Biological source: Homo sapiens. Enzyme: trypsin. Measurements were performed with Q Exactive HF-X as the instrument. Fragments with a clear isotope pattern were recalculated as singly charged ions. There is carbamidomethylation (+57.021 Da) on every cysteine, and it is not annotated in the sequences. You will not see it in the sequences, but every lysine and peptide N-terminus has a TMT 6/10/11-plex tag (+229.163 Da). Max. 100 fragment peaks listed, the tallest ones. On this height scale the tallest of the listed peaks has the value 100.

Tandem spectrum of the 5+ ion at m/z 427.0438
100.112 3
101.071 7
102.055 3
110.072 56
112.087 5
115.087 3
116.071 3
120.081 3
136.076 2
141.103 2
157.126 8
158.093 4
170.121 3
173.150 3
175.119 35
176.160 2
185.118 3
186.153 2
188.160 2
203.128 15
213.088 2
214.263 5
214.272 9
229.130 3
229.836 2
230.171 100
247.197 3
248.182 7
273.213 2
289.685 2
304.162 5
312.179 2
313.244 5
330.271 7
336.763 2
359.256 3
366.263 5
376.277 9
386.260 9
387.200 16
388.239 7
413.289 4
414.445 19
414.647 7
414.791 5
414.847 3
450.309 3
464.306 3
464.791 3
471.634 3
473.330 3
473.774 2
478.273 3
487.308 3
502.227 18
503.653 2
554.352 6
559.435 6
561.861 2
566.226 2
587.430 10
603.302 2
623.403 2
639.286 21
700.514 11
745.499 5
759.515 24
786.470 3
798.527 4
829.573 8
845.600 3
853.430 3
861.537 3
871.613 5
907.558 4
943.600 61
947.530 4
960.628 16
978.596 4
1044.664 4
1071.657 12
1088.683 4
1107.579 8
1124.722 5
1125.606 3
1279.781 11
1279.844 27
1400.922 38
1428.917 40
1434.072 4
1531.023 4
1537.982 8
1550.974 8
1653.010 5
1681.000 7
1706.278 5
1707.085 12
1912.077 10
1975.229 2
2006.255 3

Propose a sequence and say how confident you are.
KLQDQKHDM[+15.9949]ER, high, 99%

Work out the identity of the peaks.
101.071 is Imm-Q, 102.055 is Imm-E, 110.072 is Imm-H, 112.087 is Imm-R-NH3, 158.093 is y1-NH3, 175.119 is y1, 230.171 is whole tag, 304.162 is y2, 387.200 is y3-CH4SO, 414.791 is b3²⁺, 502.227 is y4-CH4SO, 559.435 is a1, 566.226 is y4, 587.430 is b1, 639.286 is y5-CH4SO, 700.514 is b2, 943.600 is b4, 1071.657 is b5, 1400.922 is a6, 1428.917 is b6, 1653.010 is a8, 1681.000 is b8

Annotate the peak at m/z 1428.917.
The ion b6 accounts for m/z 1428.917: the first 6 residues (KLQDQK), charge 1+.